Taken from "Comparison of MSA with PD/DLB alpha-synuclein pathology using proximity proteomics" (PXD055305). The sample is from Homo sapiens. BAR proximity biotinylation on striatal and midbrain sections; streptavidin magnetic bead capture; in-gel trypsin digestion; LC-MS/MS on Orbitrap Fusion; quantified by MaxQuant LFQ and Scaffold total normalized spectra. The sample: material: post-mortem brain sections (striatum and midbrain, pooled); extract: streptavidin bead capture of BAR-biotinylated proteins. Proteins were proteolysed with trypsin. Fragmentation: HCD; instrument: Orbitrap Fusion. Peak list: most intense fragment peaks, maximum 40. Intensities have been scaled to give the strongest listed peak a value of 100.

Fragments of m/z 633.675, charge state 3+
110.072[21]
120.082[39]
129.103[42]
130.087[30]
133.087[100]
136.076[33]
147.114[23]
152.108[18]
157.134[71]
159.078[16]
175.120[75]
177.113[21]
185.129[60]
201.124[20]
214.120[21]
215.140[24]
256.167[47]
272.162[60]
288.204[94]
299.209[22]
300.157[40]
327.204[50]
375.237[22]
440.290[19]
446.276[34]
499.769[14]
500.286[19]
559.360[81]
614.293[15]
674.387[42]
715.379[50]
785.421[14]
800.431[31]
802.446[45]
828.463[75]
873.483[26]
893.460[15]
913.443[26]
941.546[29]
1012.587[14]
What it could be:
- LE(+57.02)VERDNLAQDLATVR, probability 80%
- (+57.02)-LEVERDNLAQDLATVR, probability 10%
Organism: Homo sapiens
Assignments (first sequence): 175.120 -> y1 | 375.237 -> y3 | 446.276 -> y4 | 559.360 -> y5 | 674.387 -> y6 | 802.446 -> y7 | 873.483 -> y8 | 800.431 -> y14++ | 893.460 -> y15++ | 300.157 -> b2 | 913.443 -> b7 | 785.421 -> y7-NH3 | 272.162 -> a2